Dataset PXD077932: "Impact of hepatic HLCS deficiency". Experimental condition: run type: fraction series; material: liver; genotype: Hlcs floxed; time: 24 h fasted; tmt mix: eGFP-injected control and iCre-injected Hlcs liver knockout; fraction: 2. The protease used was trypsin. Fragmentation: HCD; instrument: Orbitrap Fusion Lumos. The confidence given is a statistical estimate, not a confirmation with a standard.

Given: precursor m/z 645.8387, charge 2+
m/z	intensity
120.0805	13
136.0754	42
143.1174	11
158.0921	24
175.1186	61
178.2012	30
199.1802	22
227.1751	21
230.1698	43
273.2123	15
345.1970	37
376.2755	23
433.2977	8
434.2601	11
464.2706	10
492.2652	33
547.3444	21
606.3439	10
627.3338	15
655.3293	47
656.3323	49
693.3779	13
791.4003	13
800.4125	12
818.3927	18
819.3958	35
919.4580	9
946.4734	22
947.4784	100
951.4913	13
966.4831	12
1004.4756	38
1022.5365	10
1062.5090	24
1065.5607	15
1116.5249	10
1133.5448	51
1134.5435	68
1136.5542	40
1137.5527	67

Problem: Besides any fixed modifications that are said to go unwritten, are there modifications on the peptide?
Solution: Yes. To report: a TMT 6/10/11-plex tag on the N-terminus.

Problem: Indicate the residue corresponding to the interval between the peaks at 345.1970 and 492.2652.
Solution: That is a gap of 147.0682, so it matches phenylalanine (F) (residue mass 147.0684).

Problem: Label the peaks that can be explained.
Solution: y1 = 175.1186 | y7 = 946.4734 | b1 = 345.1970 | b2 = 492.2652 | b3 = 655.3293 | b4 = 818.3927 | y1-NH3 = 158.0921 | a2 = 464.2706 | a3 = 627.3338 | immonium F = 120.0805 | immonium Y = 136.0754 | cleaved tag = 230.1698

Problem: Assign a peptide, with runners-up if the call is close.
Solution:
1. [TMT6plex]-DFYYQGLR	99%

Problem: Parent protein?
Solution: 3 beta-hydroxysteroid dehydrogenase type 7 (Hsd3b7, Q9EQC1), residues 204 to 211.

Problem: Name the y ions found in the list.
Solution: y1 and y7.

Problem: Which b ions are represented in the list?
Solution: b1, b2, b3 and b4.

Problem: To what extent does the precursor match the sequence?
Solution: m/z calculated: 645.8376. Resulting error: +1.6 ppm.